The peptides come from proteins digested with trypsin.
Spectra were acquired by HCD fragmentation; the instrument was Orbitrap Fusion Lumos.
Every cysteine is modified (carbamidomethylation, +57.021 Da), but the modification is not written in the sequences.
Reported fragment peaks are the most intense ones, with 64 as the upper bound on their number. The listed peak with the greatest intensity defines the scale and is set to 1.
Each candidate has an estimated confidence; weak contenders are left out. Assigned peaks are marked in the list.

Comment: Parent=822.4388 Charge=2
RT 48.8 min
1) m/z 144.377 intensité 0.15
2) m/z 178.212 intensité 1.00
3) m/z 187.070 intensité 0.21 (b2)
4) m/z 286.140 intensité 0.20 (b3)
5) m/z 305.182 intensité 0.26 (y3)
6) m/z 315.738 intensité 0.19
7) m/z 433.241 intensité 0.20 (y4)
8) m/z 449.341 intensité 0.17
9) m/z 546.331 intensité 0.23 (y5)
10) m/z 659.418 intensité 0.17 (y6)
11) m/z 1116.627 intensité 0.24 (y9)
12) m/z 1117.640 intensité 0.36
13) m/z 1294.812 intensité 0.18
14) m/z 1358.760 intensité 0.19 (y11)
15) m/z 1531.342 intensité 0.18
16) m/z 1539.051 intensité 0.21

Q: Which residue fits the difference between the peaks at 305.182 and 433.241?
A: Subtraction gives 128.059, which matches the residue mass of glutamine (Q) (128.059).

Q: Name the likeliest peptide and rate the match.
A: DAVNQNTK[GG]LLQSAK
Assignment confidence: 99%
Alternatives: none found

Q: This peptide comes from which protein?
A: Eukaryotic elongation factor 2 kinase (EEF2K, O00418), residues 334 to 347.

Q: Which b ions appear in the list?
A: b2 and b3.

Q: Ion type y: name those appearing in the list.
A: y3, y4, y5, y6, y9 and y11.

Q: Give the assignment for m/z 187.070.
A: The identity of the m/z 187.070 peak is b2: the first 2 residues (DA), charge 1+.